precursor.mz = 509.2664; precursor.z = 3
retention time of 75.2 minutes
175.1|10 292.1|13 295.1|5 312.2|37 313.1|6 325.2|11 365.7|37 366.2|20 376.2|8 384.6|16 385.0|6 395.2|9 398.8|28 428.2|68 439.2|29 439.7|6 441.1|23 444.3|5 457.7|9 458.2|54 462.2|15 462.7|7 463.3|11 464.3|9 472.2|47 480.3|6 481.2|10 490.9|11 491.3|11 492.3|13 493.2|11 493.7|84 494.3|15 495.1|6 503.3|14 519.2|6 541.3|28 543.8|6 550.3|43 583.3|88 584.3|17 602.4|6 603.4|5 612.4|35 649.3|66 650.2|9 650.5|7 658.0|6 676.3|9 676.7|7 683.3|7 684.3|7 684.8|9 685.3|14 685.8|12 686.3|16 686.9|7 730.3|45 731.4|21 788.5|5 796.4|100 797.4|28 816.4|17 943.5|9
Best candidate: (+304.21)-TGWFFAAEHR
Confidence: 99%
Not ruled out: none close
Mods: a TMTpro tag on the N-terminus
Chemical formula: C66[13C]7H101N17[15N]2O17
Cleavages seen: 6 of 9
What each peak is:
* 796.4 = b_4+
* 583.3 = y_5+
* 649.3 = b_3+
* 472.2 = b_5++
* 730.3 = y_6+
* 312.2 = y_2+
* 365.7 = y_6++
* 439.2 = y_7++
* 797.4 = b_4+ iso1
* 441.1 = y_3+
* 731.4 = y_6+ iso1
* 584.3 = y_5+ iso1
* 503.3 = precursor-H2O+++
* 292.1 = y_5++
* 175.1 = y_1+
* 676.3 = b_9++
* 650.2 = b_3+ iso1
* 943.5 = b_5+
* 543.8 = b_7++
* 295.1 = y_2-NH3+

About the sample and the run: Derived from Streptomyces formicae. Proteins were cut into peptides with trypsin. The measurements used Orbitrap Eclipse as the mass spectrometer and CID for fragmentation. Fragments were measured at unit resolution, so match them within 0.5 m/z.